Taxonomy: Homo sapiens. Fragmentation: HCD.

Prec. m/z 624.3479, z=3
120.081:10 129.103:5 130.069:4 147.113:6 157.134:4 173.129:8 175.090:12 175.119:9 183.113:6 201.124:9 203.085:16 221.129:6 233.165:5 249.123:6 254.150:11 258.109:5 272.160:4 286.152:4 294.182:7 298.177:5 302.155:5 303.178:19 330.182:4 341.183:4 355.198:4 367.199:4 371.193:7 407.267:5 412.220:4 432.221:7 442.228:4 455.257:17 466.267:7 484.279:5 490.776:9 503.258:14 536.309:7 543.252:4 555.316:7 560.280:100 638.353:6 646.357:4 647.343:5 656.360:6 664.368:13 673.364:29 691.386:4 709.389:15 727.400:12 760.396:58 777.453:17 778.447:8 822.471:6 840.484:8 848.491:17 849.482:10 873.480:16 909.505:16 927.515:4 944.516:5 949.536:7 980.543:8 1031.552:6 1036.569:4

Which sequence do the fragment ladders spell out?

Since the precursor at m/z 624.3479 has charge 3+, its neutral mass is 1870.022 Da.

y fragments, read from the C-terminus, starting with one water and one proton (19.018):
y1 175.119: +156.101 = R
y2 303.178: +128.059 = Q
y3 432.221: +129.043 = E
y4 503.258: +71.037 = A
y5 560.280: +57.022 = G
y6 673.364: +113.084 = L/I
y7 760.396: +87.032 = S
y8 873.480: +113.084 = L/I
y9 944.516: +71.036 = A
y10 1031.552: +87.036 = S
Last y ion to whole peptide (MH+): 839.48 = a stretch of undetermined residues

Stepping through the b ions from the N-terminus, beginning from a proton (1.007):
b 298.177: +297.170 = a stretch of undetermined residues
b 484.279: +186.102 = perhaps S + V (order unknown)
b 555.316: +71.037 = A
b 656.360: +101.044 = T
b 727.400: +71.040 = A
b 840.484: +113.084 = L/I
b 927.515: +87.031 = S

Result: [297.170][186.102]ATALSALSLGAEQR, incomplete where a mass is shown. Read L as L or I.

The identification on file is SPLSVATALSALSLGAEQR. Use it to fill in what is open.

The gap of 297.170 is SPL, calculated 297.169.
The gap of 186.102 is SV, calculated 186.100.
The whole peptide comes to 1870.016 Da, against 1870.022 measured.

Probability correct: 98%
Interpreted peaks: 175.119 is y1, 303.178 is y2, 432.221 is y3, 503.258 is y4, 560.280 is y5, 673.364 is y6, 760.396 is y7, 873.480 is y8, 944.516 is y9, 1031.552 is y10, 298.177 is b3, 484.279 is b5, 555.316 is b6, 656.360 is b7, 727.400 is b8, 840.484 is b9, 927.515 is b10, 286.152 is y2-17, 543.252 is y5-17, 367.199 is b4-18, 466.267 is b5-18, 638.353 is b7-18, 709.389 is b8-18, 822.471 is b9-18, 909.505 is b10-18, 980.543 is b11-18, 173.129 is int(LS-28), 183.113 is int(LS-18), 201.124 is int(LS), 254.150 is int(VAT-18), 258.109 is int(EQ), 272.160 is int(VAT), 371.193 is int(LGAE)